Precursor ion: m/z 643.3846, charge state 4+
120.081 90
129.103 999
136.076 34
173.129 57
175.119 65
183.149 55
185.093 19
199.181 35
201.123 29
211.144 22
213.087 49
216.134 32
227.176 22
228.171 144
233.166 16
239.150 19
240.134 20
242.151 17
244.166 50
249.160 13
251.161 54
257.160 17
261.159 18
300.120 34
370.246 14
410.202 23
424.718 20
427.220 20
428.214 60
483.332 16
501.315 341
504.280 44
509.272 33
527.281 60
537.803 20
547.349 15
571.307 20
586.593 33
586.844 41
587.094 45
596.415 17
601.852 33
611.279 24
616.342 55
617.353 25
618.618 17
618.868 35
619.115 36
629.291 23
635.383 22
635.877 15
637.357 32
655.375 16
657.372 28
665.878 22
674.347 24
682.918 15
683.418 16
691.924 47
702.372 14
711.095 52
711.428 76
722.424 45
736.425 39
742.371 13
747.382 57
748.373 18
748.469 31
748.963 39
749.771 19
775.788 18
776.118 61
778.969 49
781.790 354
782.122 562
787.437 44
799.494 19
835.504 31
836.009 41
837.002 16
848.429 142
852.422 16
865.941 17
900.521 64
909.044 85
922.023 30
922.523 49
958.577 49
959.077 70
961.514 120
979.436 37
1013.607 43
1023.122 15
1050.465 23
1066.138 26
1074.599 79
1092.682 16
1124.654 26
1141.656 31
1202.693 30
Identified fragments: {"782.122": "y(20)^3 iso1", "781.790": "y(20)^3", "501.315": "y(4)", "228.171": "b(2)", "848.429": "y(7)", "961.514": "y(8)", "120.081": "imm. F", "909.044": "y(15)^2", "1074.599": "y(9)", "711.428": "y(18)^3 iso1", "959.077": "y(16)^2 iso1", "175.119": "y(1)", "900.521": "y(15)-NH3^2", "428.214": "internal KPDS", "527.281": "b(5)", "747.382": "y(6)", "616.342": "y(5)", "251.161": "y(4)^2", "711.095": "y(18)^3", "778.969": "y(13)^2", "213.087": "internal PD", "958.577": "y(16)^2", "722.424": "y(12)^2", "587.094": "y(20)^4 iso2", "586.844": "y(20)^4 iso1", "836.009": "y(14)^2 iso1", "748.963": "b(13)^2", "619.115": "y(21)^4 iso2", "199.181": "internal LL-CO", "618.868": "y(21)^4 iso1", "300.120": "internal PDS", "586.593": "y(20)^4", "509.272": "b(5)-H2O", "601.852": "y(10)^2", "216.134": "internal SK", "835.504": "y(14)^2", "1202.693": "y(10)", "657.372": "y(11)-NH3^2", "1066.138": "y(18)^2", "674.347": "internal PDSKVF", "211.144": "b(2)-NH3", "665.878": "y(11)^2", "227.176": "internal LL", "537.803": "y(9)^2", "424.718": "y(7)^2", "185.093": "internal PD-CO", "261.159": "internal FL", "257.160": "internal QK", "618.618": "y(21)^4", "242.151": "internal LQ", "233.166": "internal FL-CO", "655.375": "b(6)", "483.332": "internal LLQK", "370.246": "internal LQK"}
Interpretation: VKPDSKVFLLLQKLLTMDPTKR - 0.99
Elemental formula: C118H204N30O31S; Calculated monoisotopic mass: 2569.5030 Da; Intensity explained: 61%; Source protein: Cyclin-dependent kinase 19 (CDK19, Q9BWU1); Location: 302-323; Taxon: Homo sapiens; Observed mass: 2569.509 Da

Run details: Sample organism: Homo sapiens. The digest was prepared with trypsin. Method used for fragmentation: HCD.